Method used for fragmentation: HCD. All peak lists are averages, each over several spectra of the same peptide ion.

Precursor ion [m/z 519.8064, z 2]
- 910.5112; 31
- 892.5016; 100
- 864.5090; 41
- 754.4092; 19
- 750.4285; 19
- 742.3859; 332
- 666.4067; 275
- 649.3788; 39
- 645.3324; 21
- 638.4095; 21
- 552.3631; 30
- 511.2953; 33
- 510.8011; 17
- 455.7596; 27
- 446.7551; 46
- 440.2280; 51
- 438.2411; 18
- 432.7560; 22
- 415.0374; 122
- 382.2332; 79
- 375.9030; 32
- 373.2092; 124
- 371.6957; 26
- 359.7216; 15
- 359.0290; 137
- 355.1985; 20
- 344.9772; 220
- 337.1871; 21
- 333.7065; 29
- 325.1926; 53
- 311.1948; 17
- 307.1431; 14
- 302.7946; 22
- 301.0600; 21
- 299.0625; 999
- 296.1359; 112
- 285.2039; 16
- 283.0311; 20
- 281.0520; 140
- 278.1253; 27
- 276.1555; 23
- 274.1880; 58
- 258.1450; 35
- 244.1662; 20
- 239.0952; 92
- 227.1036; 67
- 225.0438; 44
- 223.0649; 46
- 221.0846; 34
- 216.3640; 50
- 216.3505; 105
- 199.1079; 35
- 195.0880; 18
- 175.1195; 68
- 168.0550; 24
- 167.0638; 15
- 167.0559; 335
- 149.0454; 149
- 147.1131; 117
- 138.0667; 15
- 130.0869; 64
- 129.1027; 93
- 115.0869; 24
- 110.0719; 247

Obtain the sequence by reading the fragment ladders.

Neutral mass 1037.598 Da (precursor m/z 519.8064, 2+).

y series, C-terminal end first, starting from the mass of water plus a proton (19.018):
y1 147.1131: +128.0953 = K
y2 276.1555: +129.0424 = E
y3 373.2092: +97.0537 = P
y? 754.4092: +381.2000 = residues left unassigned
y? 910.5112: +156.1020 = R
From the last y ion up to MH+: 128.09 = K

Starting from a proton (1.007), the b series reads from the N-terminus:
b2 285.2039: +284.1966 = perhaps K + R (order unknown)
b? 552.3631: +267.1592 = residues left unassigned
b? 666.4067: +114.0436 = N
b? 892.5016: +226.0949 = perhaps E + P (order unknown)
Taking water and the last b ion from MH+ leaves 128.09 = K

Together the steps give KR(267.1592 Da)NPEK, with each open stretch written as its mass.

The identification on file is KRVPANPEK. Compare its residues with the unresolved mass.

267.1592: VPA, 267.158 by calculation
The whole peptide comes to 1037.598 Da, against 1037.598 measured.

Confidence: firm
Fragment ions: {"y_1-H2O": 129.1027, "y_1-NH3": 130.0869, "y_1": 147.1131, "y_2-H2O": 258.1450, "y_2": 276.1555, "b_2": 285.2039, "b_6-NH3++": 325.1926, "b_6++": 333.7065, "y_3-H2O": 355.1985, "y_3": 373.2092, "b_7++": 382.2332, "b_8-NH3++": 438.2411, "b_8++": 446.7551, "y_8++": 455.7596, "precursor-H2O++": 510.8011, "precursor-NH3++": 511.2953, "b_5": 552.3631, "a_6": 638.4095, "b_6-NH3": 649.3788, "b_6": 666.4067, "y_7": 754.4092, "a_8": 864.5090, "b_8": 892.5016, "y_8": 910.5112}